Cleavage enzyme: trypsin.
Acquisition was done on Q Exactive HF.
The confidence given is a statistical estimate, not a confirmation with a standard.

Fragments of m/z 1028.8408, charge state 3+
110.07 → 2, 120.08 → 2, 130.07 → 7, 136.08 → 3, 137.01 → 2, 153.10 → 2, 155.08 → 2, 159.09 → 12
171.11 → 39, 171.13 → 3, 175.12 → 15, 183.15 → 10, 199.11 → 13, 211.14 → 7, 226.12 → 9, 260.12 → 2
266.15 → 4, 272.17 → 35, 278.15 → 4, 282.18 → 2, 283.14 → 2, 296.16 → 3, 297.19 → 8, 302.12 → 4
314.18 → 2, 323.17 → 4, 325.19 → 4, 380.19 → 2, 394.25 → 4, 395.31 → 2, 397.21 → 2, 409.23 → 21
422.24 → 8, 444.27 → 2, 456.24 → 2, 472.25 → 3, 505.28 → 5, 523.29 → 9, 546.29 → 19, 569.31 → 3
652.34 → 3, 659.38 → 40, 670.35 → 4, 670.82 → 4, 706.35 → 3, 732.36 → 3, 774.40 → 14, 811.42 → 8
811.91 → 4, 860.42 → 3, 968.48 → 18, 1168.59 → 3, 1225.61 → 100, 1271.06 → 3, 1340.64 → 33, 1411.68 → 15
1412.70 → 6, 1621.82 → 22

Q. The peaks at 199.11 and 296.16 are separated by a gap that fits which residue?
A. The difference is 97.05, which corresponds to proline (P), residue mass 97.05.

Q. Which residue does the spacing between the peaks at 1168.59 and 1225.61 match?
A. The peaks are 57.02 apart, matching glycine (G) with residue mass 57.02.

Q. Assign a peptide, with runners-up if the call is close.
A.
* TPPAGVFYQGWSATPIAN[+0.9840]GSLGHDIHHPR - confident

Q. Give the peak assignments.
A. 1225.61 [y11]; 659.38 [y5]; 171.11 [a2]; 272.17 [y2]; 1340.64 [y12]; 1621.82 [y15]; 409.23 [y3]; 546.29 [y4]; 968.48 [y8]; 1411.68 [y13]; 175.12 [y1]; 774.40 [y6]; 199.11 [b2]; 159.09 [W immonium]; 183.15 [int. PI-CO]; 226.12 [int. PAG]; 523.29 [b6]; 811.42 [y15++]; 422.24 [int. PPAGV]; 211.14 [int. PI]; 505.28 [b6-H2O]; 670.82 [y12++]; 323.17 [int. PPAG]; 670.35 [b7]; 278.15 [b3-H2O]; 266.15 [int. PPA]; 325.19 [int. PAGV]; 652.34 [b7-H2O]; 1168.59 [y10]; 136.08 [Y immonium]; 296.16 [b3]; 706.35 [y13++]; 569.31 [int. PPAGVF]; 472.25 [int. PAGVF]; 120.08 [F immonium]; 282.18 [int. PIA]; 456.24 [y7++]; 397.21 [int. PIAN[+0.9840]]; 110.07 [H immonium]; 260.12 [int. SAT]